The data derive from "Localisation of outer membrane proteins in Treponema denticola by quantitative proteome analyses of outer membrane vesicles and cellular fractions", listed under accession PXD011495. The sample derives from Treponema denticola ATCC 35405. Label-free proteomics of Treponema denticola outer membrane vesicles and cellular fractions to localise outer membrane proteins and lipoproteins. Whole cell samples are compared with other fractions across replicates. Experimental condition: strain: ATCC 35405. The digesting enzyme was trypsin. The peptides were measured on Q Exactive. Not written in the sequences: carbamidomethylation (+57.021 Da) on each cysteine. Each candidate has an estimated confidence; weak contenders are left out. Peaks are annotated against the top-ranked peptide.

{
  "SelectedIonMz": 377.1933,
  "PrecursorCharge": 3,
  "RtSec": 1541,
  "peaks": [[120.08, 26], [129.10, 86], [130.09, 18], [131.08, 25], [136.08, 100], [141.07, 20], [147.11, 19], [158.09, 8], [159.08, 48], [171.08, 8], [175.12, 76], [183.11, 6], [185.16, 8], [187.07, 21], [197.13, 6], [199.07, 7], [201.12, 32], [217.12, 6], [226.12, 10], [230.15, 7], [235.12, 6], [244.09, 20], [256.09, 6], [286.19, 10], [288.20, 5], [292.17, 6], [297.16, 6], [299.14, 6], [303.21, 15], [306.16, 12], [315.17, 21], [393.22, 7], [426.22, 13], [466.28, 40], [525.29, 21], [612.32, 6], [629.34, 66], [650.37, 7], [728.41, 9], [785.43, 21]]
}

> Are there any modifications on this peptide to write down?
Nope.

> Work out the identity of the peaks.
136.08 = Y immonium, 175.12 = y1, 629.34 = y4, 159.08 = b2, 466.28 = y3, 131.08 = a2, 187.07 = int DA, 315.17 = y4^2, 785.43 = y6, 141.07 = b2-18, 244.09 = int DAG, 303.21 = y2, 286.19 = y2-17, 728.41 = y5, 158.09 = y1-17, 393.22 = y6^2, 612.32 = y4-17, 292.17 = int YK, 256.09 = b3-18

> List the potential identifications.
1. GTDAGVYYKR (confidence 0.99)

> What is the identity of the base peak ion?
The ion at m/z 136.08 is Y immonium, corresponding to the immonium ion of tyrosine.

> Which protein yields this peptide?
Lipoprotein (TDE_1693, Q73M18), residues 223 to 232.

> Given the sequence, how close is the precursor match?
The deviation from the calculated m/z of 377.1927 is +1.5 ppm.